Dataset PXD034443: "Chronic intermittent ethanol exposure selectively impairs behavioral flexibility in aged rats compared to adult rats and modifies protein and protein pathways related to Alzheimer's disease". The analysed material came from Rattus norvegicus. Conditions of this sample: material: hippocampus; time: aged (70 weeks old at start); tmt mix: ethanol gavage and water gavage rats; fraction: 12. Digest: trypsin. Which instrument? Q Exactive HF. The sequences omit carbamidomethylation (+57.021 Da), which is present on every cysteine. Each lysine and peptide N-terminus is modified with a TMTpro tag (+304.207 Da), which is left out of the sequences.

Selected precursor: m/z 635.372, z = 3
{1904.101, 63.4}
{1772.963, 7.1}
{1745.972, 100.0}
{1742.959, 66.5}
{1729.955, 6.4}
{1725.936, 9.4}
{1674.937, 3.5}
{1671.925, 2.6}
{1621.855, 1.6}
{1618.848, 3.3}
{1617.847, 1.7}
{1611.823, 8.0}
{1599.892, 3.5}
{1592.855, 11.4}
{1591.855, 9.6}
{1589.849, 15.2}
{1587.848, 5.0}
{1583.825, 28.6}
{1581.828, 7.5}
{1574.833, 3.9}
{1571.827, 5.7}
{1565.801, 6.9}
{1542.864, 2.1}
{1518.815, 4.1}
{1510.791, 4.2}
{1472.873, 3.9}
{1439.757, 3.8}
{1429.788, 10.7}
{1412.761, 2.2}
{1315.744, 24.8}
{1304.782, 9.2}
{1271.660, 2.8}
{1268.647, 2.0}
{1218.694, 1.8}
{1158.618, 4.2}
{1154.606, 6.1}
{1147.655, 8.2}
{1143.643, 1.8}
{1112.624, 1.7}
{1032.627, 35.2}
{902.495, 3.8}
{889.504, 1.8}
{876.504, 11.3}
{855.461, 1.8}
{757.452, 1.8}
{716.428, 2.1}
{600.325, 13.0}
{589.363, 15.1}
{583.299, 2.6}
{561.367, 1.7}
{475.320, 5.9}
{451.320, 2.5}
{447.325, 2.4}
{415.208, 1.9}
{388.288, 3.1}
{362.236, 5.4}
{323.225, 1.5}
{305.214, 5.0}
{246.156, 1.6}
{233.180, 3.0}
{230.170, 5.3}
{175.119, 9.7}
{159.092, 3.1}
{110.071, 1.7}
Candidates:
  GINPADKPAWAR (confidence 0.99)
Modified residues: only the fixed ones
Molecular formula: C74[13C]14H140N20[15N]4O22
Calculated monoisotopic mass: 1903.0925 Da
Explained intensity: 39%
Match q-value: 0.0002
Precursor neutral mass: 1903.094 Da
Order not shown by the fragments: P8-A9
Peak labels: 159.09 is immonium W | 175.12 is y1 | 246.16 is y2 | 305.21 is intact tag | 362.24 is b1 | 415.21 is y3-17 | 447.33 is a2 | 475.32 is b2 | 561.37 is a3 | 583.30 is y5-17 | 589.36 is b3 | 600.33 is y5 | 716.43 is PADK internal | 757.45 is b5 | 855.46 is b6-17 | 1032.63 is y6 | 1147.66 is y7 | 1218.69 is y8 | 1304.78 is b7 | 1315.74 is y9 | 1412.76 is y10-17 | 1429.79 is y10 | 1472.87 is b9 | 1542.86 is y11 | 1904.10 is parent